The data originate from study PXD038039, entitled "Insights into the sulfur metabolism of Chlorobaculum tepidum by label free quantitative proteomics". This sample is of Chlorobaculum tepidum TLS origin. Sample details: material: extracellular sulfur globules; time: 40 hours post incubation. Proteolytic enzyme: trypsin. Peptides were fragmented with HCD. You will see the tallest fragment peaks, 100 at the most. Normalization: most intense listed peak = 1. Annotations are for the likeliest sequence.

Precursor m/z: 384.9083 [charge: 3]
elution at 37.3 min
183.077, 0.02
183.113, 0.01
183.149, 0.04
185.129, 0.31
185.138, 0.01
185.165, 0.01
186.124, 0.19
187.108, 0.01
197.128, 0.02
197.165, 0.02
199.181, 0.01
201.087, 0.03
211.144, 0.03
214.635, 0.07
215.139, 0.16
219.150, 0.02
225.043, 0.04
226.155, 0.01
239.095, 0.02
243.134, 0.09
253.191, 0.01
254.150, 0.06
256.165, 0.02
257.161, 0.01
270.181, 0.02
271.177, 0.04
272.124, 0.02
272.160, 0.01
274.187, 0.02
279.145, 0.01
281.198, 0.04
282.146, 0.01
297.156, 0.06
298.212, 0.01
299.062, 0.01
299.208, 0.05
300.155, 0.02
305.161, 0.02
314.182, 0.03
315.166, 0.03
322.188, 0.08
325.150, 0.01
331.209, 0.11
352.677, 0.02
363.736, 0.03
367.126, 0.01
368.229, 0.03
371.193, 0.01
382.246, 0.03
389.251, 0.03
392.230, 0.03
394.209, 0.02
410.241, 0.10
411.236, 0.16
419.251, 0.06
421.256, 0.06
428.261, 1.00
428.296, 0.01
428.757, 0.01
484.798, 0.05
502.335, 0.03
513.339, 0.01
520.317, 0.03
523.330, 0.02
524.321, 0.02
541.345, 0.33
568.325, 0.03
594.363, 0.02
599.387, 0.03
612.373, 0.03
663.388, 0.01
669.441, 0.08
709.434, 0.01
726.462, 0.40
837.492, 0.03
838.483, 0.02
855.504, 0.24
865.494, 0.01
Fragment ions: y4 at 428.26, y7 at 726.46, y5 at 541.35, b2 at 185.13, y8 at 855.50, int. GK at 186.12, y4-NH3 at 411.24, int. LE-CO at 215.14, y3 at 331.21, int. LE at 243.13, y6 at 669.44, y4(2+) at 214.64, y8-H2O(2+) at 419.25, int. PGV at 254.15, int. EGK-H2O at 297.16, int. GKL at 299.21, y9(2+) at 484.80, y5(2+) at 271.18, int. LP-CO at 183.15, y8-H2O at 837.49, y7(2+) at 363.74, int. LP at 211.14, y10(2+) at 520.32, int. EGK at 315.17, b6 at 612.37, y3-NH3 at 314.18, y5-NH3 at 524.32, y8-NH3 at 838.48, int. LEG at 300.16, b6-H2O at 594.36, y2 at 274.19, b3 at 298.21, y7-NH3 at 709.43, int. ALEG at 371.19, y2-NH3 at 257.16, int. LEG-H2O at 282.15
Peptide: LALEGKLPGVR
Probability correct: 99%
Other candidates: none
Mods: none
Chemical formula: C52H93N15O14
Calculated monoisotopic mass: 1151.7026 Da
Precursor mass error: +0.4 ppm
Matched intensity: 79%
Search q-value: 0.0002
Protein: Small ribosomal subunit protein uS14 (rpsN, Q8KAI5)
Protein positions: 75-85
Neutral mass: 1151.703 Da
Stretches of unproven order: V10-R11